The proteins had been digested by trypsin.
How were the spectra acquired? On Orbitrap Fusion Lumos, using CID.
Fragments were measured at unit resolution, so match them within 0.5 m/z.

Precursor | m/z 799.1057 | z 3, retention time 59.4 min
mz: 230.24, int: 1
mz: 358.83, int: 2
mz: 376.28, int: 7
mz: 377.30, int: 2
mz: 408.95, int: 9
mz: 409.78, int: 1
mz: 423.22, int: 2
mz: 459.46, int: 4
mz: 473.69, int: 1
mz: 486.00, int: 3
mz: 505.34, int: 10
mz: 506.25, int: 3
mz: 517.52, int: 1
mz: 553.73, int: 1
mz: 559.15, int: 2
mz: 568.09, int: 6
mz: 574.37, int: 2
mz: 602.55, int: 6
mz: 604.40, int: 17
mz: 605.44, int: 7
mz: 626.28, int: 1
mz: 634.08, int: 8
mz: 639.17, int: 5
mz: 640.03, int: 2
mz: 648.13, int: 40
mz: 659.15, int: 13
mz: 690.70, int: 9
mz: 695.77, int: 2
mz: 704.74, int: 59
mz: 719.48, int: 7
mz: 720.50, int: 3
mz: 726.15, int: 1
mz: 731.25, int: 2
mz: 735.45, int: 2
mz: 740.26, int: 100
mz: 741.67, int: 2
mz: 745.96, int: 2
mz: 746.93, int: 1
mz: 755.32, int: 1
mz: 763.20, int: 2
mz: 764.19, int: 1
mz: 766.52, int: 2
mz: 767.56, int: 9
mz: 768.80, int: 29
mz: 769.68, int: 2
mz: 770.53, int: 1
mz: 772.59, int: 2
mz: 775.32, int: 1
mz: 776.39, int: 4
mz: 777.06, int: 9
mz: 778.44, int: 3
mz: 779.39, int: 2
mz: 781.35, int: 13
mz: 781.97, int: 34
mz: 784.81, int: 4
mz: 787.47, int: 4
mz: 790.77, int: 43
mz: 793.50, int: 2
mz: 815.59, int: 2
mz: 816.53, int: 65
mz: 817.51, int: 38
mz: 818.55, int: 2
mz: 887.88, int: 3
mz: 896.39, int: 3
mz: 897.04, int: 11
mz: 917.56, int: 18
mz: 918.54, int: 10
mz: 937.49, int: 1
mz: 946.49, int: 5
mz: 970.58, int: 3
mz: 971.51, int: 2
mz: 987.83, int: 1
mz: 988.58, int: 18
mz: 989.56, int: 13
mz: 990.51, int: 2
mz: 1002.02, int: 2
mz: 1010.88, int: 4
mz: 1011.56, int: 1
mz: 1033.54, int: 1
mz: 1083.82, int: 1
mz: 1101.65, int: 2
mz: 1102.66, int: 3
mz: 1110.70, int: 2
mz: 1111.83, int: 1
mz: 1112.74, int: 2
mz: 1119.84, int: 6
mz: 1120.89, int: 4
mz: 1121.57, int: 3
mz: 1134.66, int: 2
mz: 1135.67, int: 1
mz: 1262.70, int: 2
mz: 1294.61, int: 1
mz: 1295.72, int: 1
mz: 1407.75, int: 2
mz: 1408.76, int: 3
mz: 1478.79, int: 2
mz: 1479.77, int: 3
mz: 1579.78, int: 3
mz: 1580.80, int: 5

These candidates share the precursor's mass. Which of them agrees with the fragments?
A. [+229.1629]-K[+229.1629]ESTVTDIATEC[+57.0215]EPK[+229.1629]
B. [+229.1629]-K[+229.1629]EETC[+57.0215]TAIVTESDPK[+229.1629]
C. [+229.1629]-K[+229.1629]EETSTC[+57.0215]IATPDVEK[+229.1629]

C
Matching the b and y ions to the spectrum gives 8 for A, 12 for B and 29 for C.

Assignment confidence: very high, 99%
Marked peaks: y1 at 376.28, y2 at 505.34, y3 at 604.40, y4 at 719.48, y5 at 816.53, y5++ at 408.95, y6 at 917.56, y6++ at 459.46, y7 at 988.58, y8 at 1101.65, y12++ at 776.39, b3++ at 423.22, b6++ at 568.09, b7++ at 648.13, b8 at 1407.75, b8++ at 704.74, b9 at 1478.79, b9++ at 740.26, b10 at 1579.78, b10++ at 790.77, y7-H2O at 970.58, b10-H2O++ at 781.35, y1 isotope at 377.30, y2 isotope at 506.25, y3 isotope at 605.44, y4 isotope at 720.50, y6 isotope at 918.54, y7 isotope at 989.56